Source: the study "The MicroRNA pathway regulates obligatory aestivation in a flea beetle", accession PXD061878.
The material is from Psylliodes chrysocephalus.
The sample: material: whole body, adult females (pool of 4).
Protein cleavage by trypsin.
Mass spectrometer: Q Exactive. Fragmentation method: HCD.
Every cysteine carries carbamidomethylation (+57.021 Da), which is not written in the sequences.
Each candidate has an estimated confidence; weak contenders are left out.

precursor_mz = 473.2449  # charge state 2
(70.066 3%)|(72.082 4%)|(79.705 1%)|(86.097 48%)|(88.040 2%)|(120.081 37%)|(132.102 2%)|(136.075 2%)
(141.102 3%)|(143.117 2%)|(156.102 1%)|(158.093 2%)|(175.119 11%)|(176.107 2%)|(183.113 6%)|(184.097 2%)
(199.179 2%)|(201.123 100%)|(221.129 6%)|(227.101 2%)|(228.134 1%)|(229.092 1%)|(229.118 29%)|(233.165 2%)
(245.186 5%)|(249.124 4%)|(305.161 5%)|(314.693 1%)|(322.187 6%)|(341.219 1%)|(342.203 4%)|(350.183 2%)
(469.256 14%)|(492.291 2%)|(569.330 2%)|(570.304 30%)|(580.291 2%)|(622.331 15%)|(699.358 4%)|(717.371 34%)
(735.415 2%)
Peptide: DLFTFFR [very strong]
PTMs: none | Mass error: -0.4 ppm | Explained intensity: 83% | Backbone bonds with an ion: 5 of 6 | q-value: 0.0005 | Taxon: Psylliodes chrysocephalus | Neutral mass: 944.475 Da
Assigned peaks:
175.119  y1
322.187  y2
469.256  y3
570.304  y4
717.371  y5
229.118  b2
158.093  y1-NH3
305.161  y2-NH3
699.358  y5-H2O
350.183  y5-H2O++
88.040  a1
201.123  a2
221.129  FT-CO internal
249.124  FT internal
86.097  imm. L/I
120.081  imm. F